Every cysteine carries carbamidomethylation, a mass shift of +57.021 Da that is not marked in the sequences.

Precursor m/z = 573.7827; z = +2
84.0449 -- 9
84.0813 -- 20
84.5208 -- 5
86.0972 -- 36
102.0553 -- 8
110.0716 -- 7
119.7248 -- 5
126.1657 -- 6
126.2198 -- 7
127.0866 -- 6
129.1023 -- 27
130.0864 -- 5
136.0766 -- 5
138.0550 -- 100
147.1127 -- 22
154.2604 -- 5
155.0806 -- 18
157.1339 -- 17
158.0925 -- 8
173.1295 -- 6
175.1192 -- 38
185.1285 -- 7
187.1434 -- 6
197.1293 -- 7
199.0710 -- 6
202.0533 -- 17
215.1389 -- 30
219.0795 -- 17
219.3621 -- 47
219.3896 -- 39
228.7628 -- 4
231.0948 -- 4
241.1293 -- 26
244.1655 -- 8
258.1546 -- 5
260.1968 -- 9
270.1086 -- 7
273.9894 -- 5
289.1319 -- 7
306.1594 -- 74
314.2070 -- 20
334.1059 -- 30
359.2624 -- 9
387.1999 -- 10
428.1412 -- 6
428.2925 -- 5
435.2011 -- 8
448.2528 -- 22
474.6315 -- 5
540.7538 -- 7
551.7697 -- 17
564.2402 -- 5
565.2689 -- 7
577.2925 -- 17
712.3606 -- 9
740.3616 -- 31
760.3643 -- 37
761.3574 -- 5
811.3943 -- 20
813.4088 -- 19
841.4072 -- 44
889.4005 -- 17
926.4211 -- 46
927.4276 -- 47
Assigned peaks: 175.1192 y1 +R; 306.1594 y2 +M; 435.2011 y3 +E; 564.2402 y4 +E; 760.3643 y6 +PV; 889.4005 y7 +E; 258.1546 b2 +TR; 387.1999 b3 +E; 712.3606 b6 +PVE; 841.4072 b7 +E; 158.0925 y1-17; 289.1319 y2-17; 241.1293 b2-17; 813.4088 a7; 565.2689 parent-17^2+; 84.0449 immonium E-18; 102.0553 immonium E
First choice: TREPVEEMR
Estimated confidence: firm
Alternatives: n/a
Elemental formula: C46H79N15O17S; Monoisotopic mass: 1145.5499 Da; Explained intensity: 29%; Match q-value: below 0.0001; Taxon: Drosophila melanogaster; Observed mass: 1145.551 Da
Apparently also in the isolation window: AM(ox)DAYETATR (2+, m/z 572.75): 219.0795 b2; 334.1059 b3; 448.2528 y4; 577.2925 y5; 811.3943 y7; 926.4211 y8

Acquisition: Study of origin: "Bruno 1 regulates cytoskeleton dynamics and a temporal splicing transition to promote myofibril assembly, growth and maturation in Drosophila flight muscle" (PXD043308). The sample was sourced from Drosophila melanogaster. Sample conditions: material: flight muscle. Proteolysis was carried out with trypsin. Spectra were acquired by HCD fragmentation; the instrument was Q Exactive HF.